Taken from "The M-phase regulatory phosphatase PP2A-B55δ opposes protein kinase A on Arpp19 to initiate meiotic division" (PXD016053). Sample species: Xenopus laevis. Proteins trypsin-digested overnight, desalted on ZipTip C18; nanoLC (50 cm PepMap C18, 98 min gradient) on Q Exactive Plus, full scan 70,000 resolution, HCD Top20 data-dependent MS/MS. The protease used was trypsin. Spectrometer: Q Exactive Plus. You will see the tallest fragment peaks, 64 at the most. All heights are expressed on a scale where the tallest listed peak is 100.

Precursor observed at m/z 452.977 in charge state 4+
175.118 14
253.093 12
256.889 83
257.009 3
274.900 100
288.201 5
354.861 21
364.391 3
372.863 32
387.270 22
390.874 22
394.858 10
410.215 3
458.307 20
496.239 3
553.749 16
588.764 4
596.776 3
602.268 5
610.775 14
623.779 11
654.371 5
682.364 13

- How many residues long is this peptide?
  The peptide is 15 residues long.

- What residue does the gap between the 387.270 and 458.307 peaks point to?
  Taking the difference yields 71.037, in agreement with alanine (A), residue mass 71.037.

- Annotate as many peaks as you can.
  y1 at 175.118 | y2 at 288.201 | y3 at 387.270 | y4 at 458.307 | b5 at 682.364 | b6^2+ at 410.215 | b8^2+ at 496.239 | b9^2+ at 553.749 | b10^2+ at 610.775 | a5 at 654.371

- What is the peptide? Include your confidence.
  REPWLHGDDNMAVIR, near certain

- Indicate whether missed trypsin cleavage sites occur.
  Yes; the enzyme missed 1, after R1.

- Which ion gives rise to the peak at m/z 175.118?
  m/z 175.118 is labelled y1, which refers to the last residue (R), charge 1+.